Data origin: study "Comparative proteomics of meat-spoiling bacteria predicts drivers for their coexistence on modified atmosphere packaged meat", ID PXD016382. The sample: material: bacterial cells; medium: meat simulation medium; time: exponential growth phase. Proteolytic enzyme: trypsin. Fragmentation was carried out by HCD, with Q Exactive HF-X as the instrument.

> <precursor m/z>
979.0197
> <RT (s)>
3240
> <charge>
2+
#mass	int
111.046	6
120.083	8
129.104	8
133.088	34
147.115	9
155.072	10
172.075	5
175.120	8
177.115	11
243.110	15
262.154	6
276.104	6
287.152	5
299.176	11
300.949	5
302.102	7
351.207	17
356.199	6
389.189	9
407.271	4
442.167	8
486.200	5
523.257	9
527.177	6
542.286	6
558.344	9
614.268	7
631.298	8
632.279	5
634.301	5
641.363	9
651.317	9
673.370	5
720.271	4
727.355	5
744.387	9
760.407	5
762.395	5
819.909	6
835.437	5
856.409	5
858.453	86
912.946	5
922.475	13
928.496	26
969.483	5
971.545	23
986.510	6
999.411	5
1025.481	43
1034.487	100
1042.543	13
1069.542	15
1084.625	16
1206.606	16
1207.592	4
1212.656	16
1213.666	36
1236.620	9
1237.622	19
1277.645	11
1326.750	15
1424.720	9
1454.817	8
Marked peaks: 175.120 (y1 +R), 262.154 (y2 +S), 858.453 (y8), 971.545 (y9 +L), 1084.625 (y10 +L), 1213.666 (y11 +E), 1326.750 (y12 +I), 1454.817 (y13 +Q), 172.075 (b2 +NG), 243.110 (b3 +A), 356.199 (b4 +L), 631.298 (b6 +M(+15.99)Q), 744.387 (b7 +I), 986.510 (b9 +EL), 486.200 (b5-NH3), 614.268 (b6-NH3), 727.355 (b7-NH3), 856.409 (b8-NH3), 969.483 (b9-NH3), 389.189 (internal LM(+15.99)Q)
Proposed peptides:
- NGALM(+15.99)QIELLPNSANISR: highly likely, 90%
Theoretical neutral mass: 1956.0099 Da
Error: +7.7 ppm
Bond coverage: 11 of 17
Precursor neutral mass: 1956.025 Da
Likely co-fragmented peptide: AINMSDLGLNPASDGNIVR, charge 2, m/z 979.01; its peaks: 299.176 (b3), 558.344 (y5), 632.279 (b6), 673.370 (y6), 760.407 (y7), 928.496 (y9), 1042.543 (y10), 1212.656 (y12)